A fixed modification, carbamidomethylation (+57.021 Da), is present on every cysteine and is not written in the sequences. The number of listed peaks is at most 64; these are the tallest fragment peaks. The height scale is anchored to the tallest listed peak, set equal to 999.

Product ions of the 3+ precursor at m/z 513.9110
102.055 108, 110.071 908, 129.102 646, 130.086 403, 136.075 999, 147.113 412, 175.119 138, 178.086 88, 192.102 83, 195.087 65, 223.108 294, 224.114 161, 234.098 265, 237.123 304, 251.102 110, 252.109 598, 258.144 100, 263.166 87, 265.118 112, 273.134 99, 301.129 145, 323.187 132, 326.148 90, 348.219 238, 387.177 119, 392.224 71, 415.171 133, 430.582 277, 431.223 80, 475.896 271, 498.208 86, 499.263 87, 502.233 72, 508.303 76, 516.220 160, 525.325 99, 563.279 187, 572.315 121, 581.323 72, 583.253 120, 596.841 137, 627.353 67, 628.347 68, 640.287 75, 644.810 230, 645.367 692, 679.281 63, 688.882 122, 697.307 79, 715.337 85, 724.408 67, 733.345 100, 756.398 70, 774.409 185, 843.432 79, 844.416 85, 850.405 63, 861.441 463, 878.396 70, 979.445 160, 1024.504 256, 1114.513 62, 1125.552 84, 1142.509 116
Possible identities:
1. GGHYTYSENRVEK	near certain
Mods: none
Theoretical neutral mass: 1538.7114 Da
Precursor error: -0.1 ppm
Cleavages seen: 9 of 12
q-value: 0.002
Taxon: Homo sapiens
Identified fragments:
mz,ion
102.055,imm(E)
110.071,imm(H)
129.102,y1-H2O
130.086,y1-NH3
136.075,imm(Y)
147.113,y1
195.087,int. GH
223.108,int. YS-CO
224.114,a3
234.098,b3-H2O
237.123,int. YT-CO
251.102,int. YS
252.109,b3
258.144,y2-H2O
265.118,int. YT
273.134,int. HY-CO
301.129,int. HY
323.187,y5++
387.177,a4
415.171,b4
431.223,y7++
475.896,y11+++
498.208,b5-H2O
499.263,int. ENRV
516.220,b5
563.279,y9++
583.253,b10++
627.353,y5-H2O
644.810,y10++
645.367,y5
679.281,b6
697.307,b12++
756.398,y6-H2O
774.409,y6
843.432,y7-H2O
844.416,y7-NH3
861.441,y7
1024.504,y8
1125.552,y9

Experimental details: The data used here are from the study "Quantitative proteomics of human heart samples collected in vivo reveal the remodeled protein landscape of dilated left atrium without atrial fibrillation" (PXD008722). organism=Homo sapiens. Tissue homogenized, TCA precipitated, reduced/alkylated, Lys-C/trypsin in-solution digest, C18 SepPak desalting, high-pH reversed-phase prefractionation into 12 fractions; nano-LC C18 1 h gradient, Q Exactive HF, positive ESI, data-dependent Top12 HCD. Conditions of this sample: material: right atrium biopsy; clinical group: mitral valve regurgitation; fraction: 2. Protease: trypsin. Tandem mass spectra were obtained by HCD.